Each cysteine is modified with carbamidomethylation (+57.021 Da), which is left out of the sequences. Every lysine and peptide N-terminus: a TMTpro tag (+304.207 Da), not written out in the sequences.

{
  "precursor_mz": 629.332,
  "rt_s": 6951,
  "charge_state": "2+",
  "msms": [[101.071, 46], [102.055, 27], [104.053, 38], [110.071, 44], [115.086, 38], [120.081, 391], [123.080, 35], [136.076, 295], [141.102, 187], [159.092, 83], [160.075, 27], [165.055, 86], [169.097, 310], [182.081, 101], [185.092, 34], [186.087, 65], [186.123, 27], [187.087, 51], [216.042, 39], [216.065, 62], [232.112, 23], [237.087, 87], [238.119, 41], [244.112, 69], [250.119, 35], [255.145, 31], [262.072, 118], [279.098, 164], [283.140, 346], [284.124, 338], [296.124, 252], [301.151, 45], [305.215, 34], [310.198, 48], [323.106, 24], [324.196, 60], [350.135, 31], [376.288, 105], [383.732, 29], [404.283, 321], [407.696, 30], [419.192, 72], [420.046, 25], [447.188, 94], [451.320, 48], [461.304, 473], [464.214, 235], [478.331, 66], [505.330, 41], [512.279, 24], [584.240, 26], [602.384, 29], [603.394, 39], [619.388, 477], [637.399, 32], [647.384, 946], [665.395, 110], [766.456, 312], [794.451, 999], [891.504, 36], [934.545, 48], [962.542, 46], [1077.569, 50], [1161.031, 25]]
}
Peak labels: 182.081 y1 +Y | 296.124 y2 +N | 464.214 y4 +PA | 404.283 b1 +V | 461.304 b2 +G | 647.384 b3 +W | 794.451 b4 +F | 891.504 b5 +P | 962.542 b6 +A | 279.098 y2-NH3 | 350.135 y3-NH3 | 447.188 y4-NH3 | 376.288 a1 | 619.388 a3 | 766.456 a4 | 934.545 a6 | 141.102 internal PA-CO | 169.097 internal PA | 186.087 internal AN | 283.140 internal PAN | 120.081 imm(F) | 136.076 imm(Y) | 159.092 imm(W) | 305.215 intact tag
Match: VGWFPANY
Reliability: 99%
Mods: only the fixed ones; Chemical formula: C56[13C]7H85N11[15N]2O14; Share of listed intensity explained: 75%; Measured neutral mass: 1256.649 Da; Order taken from the database: none

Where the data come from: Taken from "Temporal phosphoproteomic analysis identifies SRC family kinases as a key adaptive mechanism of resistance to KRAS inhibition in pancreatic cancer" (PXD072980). Taxonomy: Homo sapiens. Recorded for this sample: material: pancreatic cancer cells. Peptides were produced with trypsin as the protease. Tandem mass spectra were obtained on Orbitrap Exploris 480 by means of HCD fragmentation.